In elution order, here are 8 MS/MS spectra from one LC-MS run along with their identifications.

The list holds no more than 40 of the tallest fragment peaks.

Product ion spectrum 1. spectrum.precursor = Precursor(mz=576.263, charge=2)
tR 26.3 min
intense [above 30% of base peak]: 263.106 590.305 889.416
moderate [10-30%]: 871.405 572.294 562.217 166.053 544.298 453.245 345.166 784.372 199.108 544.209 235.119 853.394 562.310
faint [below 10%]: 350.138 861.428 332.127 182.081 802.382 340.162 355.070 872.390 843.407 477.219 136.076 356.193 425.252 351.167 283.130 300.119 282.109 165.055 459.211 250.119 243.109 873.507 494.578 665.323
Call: HPQNIPDSPM[Oxidation]
Match probability: 99%
Lower-ranked matches: none
Formula: C48H74N14O17S
Organism: Homo sapiens
Order not shown by the fragments: H1-P2, Q3-N4, P6-D7
Identified fragments: 166.053 = y1+, 199.108 = y2-CH4SO+, 235.119 = b2+, 243.109 = internal QN, 263.106 = y2+, 282.109 = internal PDS-H2O, 300.119 = internal PDS, 332.127 = y3-H2O+, 340.162 = internal PQN, 345.166 = b3-H2O+, 350.138 = y3+, 356.193 = internal QNI, 453.245 = internal PQNI, 459.211 = b4-H2O+, 477.219 = b4+, 544.209 = y5-H2O+, 562.217 = y5+, 562.310 = a5+, 572.294 = b5-H2O+, 590.305 = b5+, 665.323 = internal PQNIPD, 784.372 = b7-H2O+, 802.382 = b7+, 871.405 = b8-H2O+, 872.390 = b8-NH3+, 889.416 = b8+

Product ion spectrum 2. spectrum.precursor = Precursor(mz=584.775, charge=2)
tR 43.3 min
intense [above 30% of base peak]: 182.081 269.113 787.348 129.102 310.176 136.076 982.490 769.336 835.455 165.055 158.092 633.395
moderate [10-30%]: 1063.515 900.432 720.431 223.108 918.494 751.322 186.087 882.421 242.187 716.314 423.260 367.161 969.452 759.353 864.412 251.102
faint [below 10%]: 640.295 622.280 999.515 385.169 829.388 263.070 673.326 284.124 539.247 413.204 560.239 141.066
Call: APEGTTTEISY
Match probability: 90%
Lower-ranked matches: none
Formula: C50H77N11O21
Organism: Homo sapiens
Order not shown by the fragments: A1-E8
Identified fragments: 136.076 = immonium Y, 182.081 = y1+, 251.102 = y2-H2O+, 269.113 = y2+, 284.124 = internal PEG, 385.169 = internal PEGT, 539.247 = b6-H2O+, 640.295 = b7-H2O+, 759.353 = a8+, 769.336 = b8-H2O+, 787.348 = b8+, 882.421 = b9-H2O+, 900.432 = b9+, 969.452 = b10-H2O+
Probable co-eluting peptide: NAM[Oxidation]DSPLLKY (2+, m/z 584.29): 186.087 = b2+, 310.176 = y2+, 423.260 = y3+, 633.395 = y5+, 720.431 = y6+, 835.455 = y7+, 982.490 = y8+

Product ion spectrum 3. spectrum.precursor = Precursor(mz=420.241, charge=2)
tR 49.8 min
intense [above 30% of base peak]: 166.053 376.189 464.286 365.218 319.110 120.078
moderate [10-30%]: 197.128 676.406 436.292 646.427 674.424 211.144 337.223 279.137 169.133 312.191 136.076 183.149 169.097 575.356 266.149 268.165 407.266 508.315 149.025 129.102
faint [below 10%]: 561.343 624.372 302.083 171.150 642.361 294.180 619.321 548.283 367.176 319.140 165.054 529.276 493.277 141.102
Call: VPAPVPLM[Oxidation]
Match probability: 99%
Lower-ranked matches: none
Formula: C39H66N8O10S
Organism: Homo sapiens
Order not shown by the fragments: V1-P2
Identified fragments: 141.102 = internal PA-CO, 166.053 = y1+, 169.097 = internal PA, 169.133 = a2+, 183.149 = internal PL-CO, 197.128 = b2+, 211.144 = internal PL, 266.149 = internal PAP, 268.165 = b3+, 279.137 = y2+, 294.180 = internal PVP, 312.191 = y3-CH4SO+, 337.223 = a4+, 365.218 = b4+, 376.189 = y3+, 407.266 = internal PVPL, 436.292 = a5+, 464.286 = b5+, 508.315 = y5-CH4SO+, 561.343 = b6+, 575.356 = internal PAPVPL, 646.427 = a7+, 674.424 = b7+, 676.406 = y7-CH4SO+

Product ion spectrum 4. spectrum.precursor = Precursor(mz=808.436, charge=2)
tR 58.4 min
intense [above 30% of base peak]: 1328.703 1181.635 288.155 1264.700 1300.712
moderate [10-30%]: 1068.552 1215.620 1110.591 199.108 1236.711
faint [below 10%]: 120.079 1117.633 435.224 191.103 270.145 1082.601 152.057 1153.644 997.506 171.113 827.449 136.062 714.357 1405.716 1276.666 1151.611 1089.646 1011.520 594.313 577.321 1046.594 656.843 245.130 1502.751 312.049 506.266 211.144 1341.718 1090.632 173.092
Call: IPEM[Oxidation]ARLPSVAFPTA
Match probability: 99%
Lower-ranked matches: none
Formula: C73H118N18O21S
Organism: Homo sapiens
Order not shown by the fragments: M4-R6, P8-S9, T14-A15
Identified fragments: 120.079 = immonium F, 171.113 = internal VA, 173.092 = y2-H2O+, 191.103 = y2+, 199.108 = internal PT, 211.144 = b2+, 245.130 = internal FP, 270.145 = y3-H2O+, 288.155 = y3+, 435.224 = y4+, 506.266 = y5+, 714.357 = b6+, 827.449 = b7+, 1011.520 = b9+, 1046.594 = b10-CH4SO+, 1082.601 = a10+, 1110.591 = b10+, 1117.633 = b11-CH4SO+, 1153.644 = a11+, 1181.635 = b11+, 1264.700 = b12-CH4SO+, 1276.666 = y12+, 1300.712 = a12+, 1328.703 = b12+, 1341.718 = y13-CH4SO+, 1405.716 = y13+, 1502.751 = y14+

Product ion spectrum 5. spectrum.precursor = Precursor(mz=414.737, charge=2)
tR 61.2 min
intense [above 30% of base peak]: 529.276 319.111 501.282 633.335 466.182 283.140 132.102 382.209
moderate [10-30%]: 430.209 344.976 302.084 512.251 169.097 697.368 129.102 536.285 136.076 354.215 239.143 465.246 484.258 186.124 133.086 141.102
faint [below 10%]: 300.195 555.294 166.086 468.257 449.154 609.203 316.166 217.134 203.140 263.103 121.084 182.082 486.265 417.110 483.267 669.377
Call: FPANVPAL
Match probability: 98%
Lower-ranked matches: none
Formula: C40H61N9O10
Organism: Homo sapiens
Order not shown by the fragments: F1-A3
Identified fragments: 132.102 = y1+, 203.140 = y2+, 217.134 = a2+, 283.140 = internal PAN, 300.195 = y3+, 316.166 = b3+, 382.209 = internal PANV, 430.209 = b4+, 501.282 = a5+, 512.251 = b5-NH3+, 529.276 = b5+, 669.377 = a7+, 697.368 = b7+

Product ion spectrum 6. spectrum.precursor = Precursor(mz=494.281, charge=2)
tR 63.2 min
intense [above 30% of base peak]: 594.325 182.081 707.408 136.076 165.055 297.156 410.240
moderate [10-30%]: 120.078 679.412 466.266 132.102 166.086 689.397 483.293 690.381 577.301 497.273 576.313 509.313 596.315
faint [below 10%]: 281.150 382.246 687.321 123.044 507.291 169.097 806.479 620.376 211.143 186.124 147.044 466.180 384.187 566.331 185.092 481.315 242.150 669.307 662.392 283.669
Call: SPLPAQLVY
Match probability: 99%
Lower-ranked matches: none
Formula: C47H74N10O13
Organism: Homo sapiens
Order not shown by the fragments: S1-P2, P4-A5
Identified fragments: 136.076 = immonium Y, 169.097 = internal PA, 182.081 = y1+, 185.092 = b2+, 211.143 = internal PL, 242.150 = internal QL, 281.150 = y2+, 297.156 = internal PAQ, 410.240 = internal LPAQ, 466.266 = b5+, 507.291 = internal PLPAQ, 509.313 = internal PAQLV, 566.331 = a6+, 576.313 = b6-H2O+, 577.301 = b6-NH3+, 594.325 = b6+, 620.376 = internal PLPAQL, 679.412 = a7+, 689.397 = b7-H2O+, 690.381 = y6+, 707.408 = b7+, 806.479 = b8+

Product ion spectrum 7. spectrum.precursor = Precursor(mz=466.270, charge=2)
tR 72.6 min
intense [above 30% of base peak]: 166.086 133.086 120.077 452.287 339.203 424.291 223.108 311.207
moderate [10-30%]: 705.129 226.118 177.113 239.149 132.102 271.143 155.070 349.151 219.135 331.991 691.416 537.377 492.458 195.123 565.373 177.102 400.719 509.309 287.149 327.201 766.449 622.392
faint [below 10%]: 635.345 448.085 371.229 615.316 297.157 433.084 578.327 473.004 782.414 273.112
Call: LPAGILGSGF
Match probability: 90%
Lower-ranked matches: PQLLISNF [5%]
Formula: C44H70N10O12
Order not shown by the fragments: L1-G4
Identified fragments, taking the likeliest candidate: 166.086 = y1+, 223.108 = y2+, 226.118 = internal PAG, 311.207 = a4+, 339.203 = b4+, 349.151 = y4-H2O+, 371.229 = internal ILGS, 424.291 = a5+, 452.287 = b5+, 509.309 = internal PAGILG, 537.377 = a6+, 565.373 = b6+, 622.392 = b7+, 691.416 = b8-H2O+, 766.449 = b9+

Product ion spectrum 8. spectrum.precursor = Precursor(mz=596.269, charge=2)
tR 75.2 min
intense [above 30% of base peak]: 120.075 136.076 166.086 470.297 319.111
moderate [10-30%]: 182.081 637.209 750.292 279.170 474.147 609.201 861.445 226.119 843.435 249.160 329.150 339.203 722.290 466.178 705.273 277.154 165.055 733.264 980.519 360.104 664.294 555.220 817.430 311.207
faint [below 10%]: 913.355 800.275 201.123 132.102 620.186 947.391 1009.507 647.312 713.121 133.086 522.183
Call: YNDEDIYLF
Match probability: 99%
Lower-ranked matches: none
Formula: C56H74N10O19
Order not shown by the fragments: Y1-E4
Identified fragments: 136.076 = immonium Y, 166.086 = y1+, 279.170 = y2+, 360.104 = internal DED, 474.147 = internal NDED, 522.183 = b4+, 620.186 = b5-NH3+, 637.209 = b5+, 733.264 = b6-NH3+, 750.292 = b6+, 913.355 = b7+

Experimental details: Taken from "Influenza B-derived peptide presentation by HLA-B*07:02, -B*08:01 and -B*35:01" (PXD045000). The analysed material came from Homo sapiens. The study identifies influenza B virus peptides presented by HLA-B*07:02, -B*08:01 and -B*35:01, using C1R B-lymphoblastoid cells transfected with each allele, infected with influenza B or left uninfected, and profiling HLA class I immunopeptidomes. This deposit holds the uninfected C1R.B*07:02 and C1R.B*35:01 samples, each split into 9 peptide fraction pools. Cryomilled cell lysis, HLA-I immunoaffinity purification with W6/32, acid elution, RP-HPLC fractionation pooled into 9 pools, iRT peptides spiked; DDA LC-MS/MS on Q Exactive Plus. Recorded for this sample: strain: C1R.B*35:01; material: B-lymphoblastoid cells; genotype: transfected with HLA-B*35:01; treatment: uninfected; extract: HLA class I peptides immunopurified with W6/32 antibody; fraction: pool 2. Protease: none.